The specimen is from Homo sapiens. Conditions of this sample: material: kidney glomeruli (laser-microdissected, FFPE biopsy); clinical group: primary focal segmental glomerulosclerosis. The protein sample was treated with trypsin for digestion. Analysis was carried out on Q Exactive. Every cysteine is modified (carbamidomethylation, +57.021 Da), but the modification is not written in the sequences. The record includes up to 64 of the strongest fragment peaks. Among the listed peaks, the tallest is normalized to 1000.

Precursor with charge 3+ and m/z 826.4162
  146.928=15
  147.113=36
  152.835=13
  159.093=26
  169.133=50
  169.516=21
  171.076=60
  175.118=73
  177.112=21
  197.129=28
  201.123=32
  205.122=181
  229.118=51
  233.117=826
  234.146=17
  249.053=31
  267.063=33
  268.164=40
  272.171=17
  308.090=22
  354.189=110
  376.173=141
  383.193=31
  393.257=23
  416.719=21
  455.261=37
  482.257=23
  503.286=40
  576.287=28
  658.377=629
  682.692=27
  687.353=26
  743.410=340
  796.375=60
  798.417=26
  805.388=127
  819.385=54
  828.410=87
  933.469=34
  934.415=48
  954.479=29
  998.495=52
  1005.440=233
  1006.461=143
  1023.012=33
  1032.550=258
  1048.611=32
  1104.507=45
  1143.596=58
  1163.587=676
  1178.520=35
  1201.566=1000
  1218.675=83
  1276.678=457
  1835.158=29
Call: unassigned
Neutral mass: 2476.227 Da